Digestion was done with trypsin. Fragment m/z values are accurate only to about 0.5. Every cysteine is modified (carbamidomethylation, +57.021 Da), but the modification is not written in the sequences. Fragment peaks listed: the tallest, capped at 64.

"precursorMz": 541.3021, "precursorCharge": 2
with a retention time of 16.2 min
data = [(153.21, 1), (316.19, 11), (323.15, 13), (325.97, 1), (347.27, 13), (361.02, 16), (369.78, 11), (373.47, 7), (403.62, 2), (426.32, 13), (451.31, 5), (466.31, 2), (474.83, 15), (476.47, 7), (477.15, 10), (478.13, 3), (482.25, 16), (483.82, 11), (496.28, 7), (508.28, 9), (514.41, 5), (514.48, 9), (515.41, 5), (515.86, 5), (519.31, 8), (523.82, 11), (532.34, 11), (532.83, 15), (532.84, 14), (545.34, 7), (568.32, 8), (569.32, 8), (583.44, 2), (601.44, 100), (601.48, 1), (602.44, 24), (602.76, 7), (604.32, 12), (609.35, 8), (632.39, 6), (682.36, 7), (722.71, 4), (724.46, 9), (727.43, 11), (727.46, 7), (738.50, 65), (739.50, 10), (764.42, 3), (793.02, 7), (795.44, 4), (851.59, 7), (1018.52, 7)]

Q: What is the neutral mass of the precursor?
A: With 1.00728 as the proton mass, (m/z − 1.00728) × 2 = 1080.590 Da.

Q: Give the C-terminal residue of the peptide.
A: R, that is, arginine.

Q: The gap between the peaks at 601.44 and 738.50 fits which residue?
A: Observed 137.06, residue mass 137.06, matched to histidine (H).

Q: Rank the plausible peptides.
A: DDLHSILIR - 0.99

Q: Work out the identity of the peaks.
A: 316.19 [a3] | 361.02 [y6-H2O++] | 369.78 [y6++] | 426.32 [y7++] | 474.83 [y8-H2O++] | 483.82 [y8++] | 514.48 [y4] | 532.34 [precursor-H2O++] | 568.32 [b5] | 583.44 [y5-H2O] | 601.44 [y5] | 738.50 [y6] | 739.50 [y6 isotope] | 851.59 [y7]

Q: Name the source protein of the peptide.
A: Transcription factor SKN7 (SKN7, P38889), residues 482 to 490.

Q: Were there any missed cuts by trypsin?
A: No site was missed.

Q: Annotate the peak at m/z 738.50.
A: That's y6 at m/z 738.50, in other words the last 6 residues (HSILIR), charge 1+.